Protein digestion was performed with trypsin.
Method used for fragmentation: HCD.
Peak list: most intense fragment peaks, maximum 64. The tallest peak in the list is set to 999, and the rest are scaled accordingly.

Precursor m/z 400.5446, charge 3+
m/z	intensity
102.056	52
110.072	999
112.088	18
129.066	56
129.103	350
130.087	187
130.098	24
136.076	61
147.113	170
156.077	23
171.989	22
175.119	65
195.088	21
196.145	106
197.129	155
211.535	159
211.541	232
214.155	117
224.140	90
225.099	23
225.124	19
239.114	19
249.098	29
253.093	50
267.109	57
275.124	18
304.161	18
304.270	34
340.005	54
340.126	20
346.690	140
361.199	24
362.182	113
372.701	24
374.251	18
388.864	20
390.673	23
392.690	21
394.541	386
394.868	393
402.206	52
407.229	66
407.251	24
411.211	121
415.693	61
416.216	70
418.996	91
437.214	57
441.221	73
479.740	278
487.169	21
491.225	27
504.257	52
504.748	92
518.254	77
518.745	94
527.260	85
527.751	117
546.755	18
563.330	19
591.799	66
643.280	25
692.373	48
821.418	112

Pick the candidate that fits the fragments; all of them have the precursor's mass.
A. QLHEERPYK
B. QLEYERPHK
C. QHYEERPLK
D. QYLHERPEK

Best fit: A

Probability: 99%
What each peak is: 102.056 is imm(E); 110.072 is imm(H); 112.088 is imm(R-NH3); 129.103 is y1-H2O; 130.087 is y1-NH3; 136.076 is imm(Y); 147.113 is y1; 214.155 is a2; 224.140 is b2-H2O; 225.124 is b2-NH3; 239.114 is int. HE-CO; 249.098 is int. HE-H2O; 267.109 is int. HE; 346.690 is y5(2+); 361.199 is b3-H2O; 362.182 is b3-NH3; 394.541 is prec-H2O(3+); 394.868 is prec-NH3(3+); 402.206 is y6-H2O(2+); 407.229 is y3; 411.211 is y6(2+); 437.214 is b7-NH3(2+); 479.740 is y7(2+); 491.225 is b4-NH3; 518.254 is b8-H2O(2+); 518.745 is b8-NH3(2+); 527.260 is b8(2+); 563.330 is y4; 692.373 is y5; 821.418 is y6